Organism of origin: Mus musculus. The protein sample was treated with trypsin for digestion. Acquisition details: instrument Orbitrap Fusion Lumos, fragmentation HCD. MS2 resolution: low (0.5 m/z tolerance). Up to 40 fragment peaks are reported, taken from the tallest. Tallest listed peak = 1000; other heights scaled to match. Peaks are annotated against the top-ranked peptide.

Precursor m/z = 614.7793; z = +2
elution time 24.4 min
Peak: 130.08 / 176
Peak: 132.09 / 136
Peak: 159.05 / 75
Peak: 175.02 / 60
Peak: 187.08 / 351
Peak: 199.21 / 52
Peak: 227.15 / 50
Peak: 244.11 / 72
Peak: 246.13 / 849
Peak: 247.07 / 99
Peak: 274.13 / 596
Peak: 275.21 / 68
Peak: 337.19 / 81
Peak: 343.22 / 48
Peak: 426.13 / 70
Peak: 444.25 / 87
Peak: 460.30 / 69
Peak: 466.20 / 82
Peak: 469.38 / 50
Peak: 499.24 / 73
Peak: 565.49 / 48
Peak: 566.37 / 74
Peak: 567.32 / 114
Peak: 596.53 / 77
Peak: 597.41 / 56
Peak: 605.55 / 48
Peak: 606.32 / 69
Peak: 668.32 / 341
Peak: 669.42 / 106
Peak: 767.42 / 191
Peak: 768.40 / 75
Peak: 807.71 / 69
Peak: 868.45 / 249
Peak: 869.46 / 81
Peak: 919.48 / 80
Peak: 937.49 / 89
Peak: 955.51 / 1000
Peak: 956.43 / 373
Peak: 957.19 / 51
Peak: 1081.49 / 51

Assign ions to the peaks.
337.19	y3
466.20	y4
567.32	y5
668.32	y6
767.42	y7
868.45	y8
955.51	y9
274.13	b2
130.08	y1-17
937.49	y9-18
469.38	y9-18^2+
343.22	b3-18
444.25	b4-18
246.13	a2
159.05	W immonium
669.42	y6 isotope
768.40	y7 isotope
869.46	y8 isotope
956.43	y9 isotope

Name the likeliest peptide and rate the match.
SWSTVTTECSK (0.99)

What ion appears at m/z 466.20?
m/z 466.20 is labelled y4, which refers to the last 4 residues (ECSK), charge 1+.

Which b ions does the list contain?
b2.

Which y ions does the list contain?
y3, y4, y5, y6, y7, y8 and y9.